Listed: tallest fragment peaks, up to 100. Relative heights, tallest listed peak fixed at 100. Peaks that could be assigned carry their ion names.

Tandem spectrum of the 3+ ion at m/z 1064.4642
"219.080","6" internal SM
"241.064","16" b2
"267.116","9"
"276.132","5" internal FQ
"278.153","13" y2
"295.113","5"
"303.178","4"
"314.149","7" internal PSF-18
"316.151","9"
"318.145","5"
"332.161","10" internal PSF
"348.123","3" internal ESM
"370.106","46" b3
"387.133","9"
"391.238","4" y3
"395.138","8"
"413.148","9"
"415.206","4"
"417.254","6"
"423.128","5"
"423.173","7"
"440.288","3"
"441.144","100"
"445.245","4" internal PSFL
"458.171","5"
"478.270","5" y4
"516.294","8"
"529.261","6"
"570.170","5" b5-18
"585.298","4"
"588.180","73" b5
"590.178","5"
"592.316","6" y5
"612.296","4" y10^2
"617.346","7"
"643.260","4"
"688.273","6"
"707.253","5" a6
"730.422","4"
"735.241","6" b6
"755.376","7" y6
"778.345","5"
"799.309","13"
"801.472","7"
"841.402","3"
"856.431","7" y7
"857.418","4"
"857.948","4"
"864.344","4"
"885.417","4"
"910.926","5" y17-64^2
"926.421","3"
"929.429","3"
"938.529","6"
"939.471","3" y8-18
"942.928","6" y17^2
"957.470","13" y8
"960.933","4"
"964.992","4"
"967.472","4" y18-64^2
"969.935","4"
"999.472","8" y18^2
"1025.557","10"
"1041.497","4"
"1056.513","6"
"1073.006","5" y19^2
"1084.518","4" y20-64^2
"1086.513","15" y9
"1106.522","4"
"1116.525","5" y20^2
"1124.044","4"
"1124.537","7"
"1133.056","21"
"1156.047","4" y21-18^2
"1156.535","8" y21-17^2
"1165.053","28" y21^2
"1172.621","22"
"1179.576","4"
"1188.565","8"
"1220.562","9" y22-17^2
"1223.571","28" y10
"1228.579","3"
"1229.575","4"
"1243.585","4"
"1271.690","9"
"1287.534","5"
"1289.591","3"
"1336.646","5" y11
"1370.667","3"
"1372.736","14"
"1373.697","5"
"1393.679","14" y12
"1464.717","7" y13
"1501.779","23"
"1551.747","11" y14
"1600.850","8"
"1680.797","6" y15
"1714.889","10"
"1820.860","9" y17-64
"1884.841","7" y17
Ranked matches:
1. C(pyrocam)PESMFQPSFLGM(ox)ESAGIHETTYNSIMK (likely)

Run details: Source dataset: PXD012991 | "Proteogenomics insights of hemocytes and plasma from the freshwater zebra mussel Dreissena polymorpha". Sample species: Dreissena polymorpha. The proteins were cleaved with trypsin. Acquisition instrument: Q Exactive.